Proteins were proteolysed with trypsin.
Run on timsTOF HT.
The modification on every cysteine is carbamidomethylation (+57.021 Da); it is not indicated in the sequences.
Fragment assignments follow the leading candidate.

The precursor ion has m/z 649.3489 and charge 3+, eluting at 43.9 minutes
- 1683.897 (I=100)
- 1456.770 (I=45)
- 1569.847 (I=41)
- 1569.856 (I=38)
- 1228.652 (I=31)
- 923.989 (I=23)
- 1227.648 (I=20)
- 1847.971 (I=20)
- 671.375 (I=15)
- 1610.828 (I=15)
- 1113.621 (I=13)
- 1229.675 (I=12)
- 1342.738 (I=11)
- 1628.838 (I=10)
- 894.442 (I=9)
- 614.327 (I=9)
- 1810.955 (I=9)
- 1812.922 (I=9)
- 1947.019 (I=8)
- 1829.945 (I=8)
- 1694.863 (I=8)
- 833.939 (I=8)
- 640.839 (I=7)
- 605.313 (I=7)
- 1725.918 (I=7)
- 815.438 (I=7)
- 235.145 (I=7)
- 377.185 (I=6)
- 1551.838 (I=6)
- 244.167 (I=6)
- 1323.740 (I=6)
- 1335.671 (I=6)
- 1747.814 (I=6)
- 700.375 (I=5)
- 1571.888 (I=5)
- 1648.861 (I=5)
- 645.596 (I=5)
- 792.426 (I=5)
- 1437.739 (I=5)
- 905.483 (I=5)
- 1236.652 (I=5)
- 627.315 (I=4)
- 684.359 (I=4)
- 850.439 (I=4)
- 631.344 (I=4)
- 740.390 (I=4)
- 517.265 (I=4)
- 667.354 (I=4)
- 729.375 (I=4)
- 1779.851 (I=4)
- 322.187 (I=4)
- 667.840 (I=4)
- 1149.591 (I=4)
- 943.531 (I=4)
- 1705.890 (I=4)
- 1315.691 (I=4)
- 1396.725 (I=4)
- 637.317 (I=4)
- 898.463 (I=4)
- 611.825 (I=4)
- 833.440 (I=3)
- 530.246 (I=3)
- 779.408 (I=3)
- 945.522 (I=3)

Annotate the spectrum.
- y2 +PK, 244.17
- y5 +SN[+0.9840]A, 517.27
- y8 +NAL, 815.44
- y9 +K, 943.53
- y11 +GL, 1113.62
- y12 +N[+0.9840], 1228.65
- y13^2 +I, 671.38
- y14 +D, 1456.77
- y15 +L, 1569.85
- y16 +N, 1683.90
- y17^2 +Y, 923.99
- b3 +VYN, 377.19
- y7-17, 684.36
- y13-18, 1323.74
- y15-18, 1551.84
- y16-18^2, 833.44
- y16-17^2, 833.94
- y17-17, 1829.95
- b6-18, 700.38
- b11-18, 1227.65
- b11-18^2, 614.33
- a2, 235.15

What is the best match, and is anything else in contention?
VYNLDIN[+0.9840]GLKNALSN[+0.9840]APK [98%]

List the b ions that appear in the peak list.
b3.

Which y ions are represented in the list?
y2, y5, y8, y9, y11, y12, y13, y14, y15, y16 and y17.

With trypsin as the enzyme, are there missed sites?
Total missed: 1 (after K10).

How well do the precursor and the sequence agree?
The deviation from the calculated m/z of 649.3458 is +4.7 ppm.